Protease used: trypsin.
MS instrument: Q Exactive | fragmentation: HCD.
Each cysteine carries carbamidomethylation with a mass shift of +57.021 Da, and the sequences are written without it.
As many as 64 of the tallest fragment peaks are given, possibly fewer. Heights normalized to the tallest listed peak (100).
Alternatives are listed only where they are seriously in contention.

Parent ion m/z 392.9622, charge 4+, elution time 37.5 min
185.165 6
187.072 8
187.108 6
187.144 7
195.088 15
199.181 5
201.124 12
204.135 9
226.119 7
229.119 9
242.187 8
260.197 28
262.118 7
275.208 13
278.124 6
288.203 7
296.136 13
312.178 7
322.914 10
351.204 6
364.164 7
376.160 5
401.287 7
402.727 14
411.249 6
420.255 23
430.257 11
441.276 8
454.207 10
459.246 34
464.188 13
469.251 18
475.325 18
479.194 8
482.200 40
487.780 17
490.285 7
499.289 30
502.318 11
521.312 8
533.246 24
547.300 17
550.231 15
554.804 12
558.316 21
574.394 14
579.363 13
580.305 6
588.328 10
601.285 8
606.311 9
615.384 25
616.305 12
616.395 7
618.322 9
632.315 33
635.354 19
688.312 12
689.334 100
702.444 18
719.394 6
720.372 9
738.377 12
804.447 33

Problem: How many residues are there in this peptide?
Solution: 15 residues in total.

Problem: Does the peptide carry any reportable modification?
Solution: No modification to report.

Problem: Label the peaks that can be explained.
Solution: 195.088 [b2]; 275.208 [y2]; 278.124 [b3-H2O]; 296.136 [b3]; 402.727 [y7++]; 454.207 [a5]; 464.188 [b5-H2O]; 475.325 [y4]; 482.200 [b5]; 487.780 [y9++]; 574.394 [y5]; 804.447 [y7]

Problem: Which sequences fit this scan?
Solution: GHTGEIGLDDVSLKK (prob. 99%)

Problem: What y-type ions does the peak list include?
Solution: y2, y4, y5, y7 and y9.

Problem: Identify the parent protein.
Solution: Nephronectin (NPNT, Q6UXI9), residues 544 to 558.

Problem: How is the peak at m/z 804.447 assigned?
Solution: Identity of m/z 804.447: y7 - the last 7 residues (DDVSLKK), charge 1+.

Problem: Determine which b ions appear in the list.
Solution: b2, b3 and b5.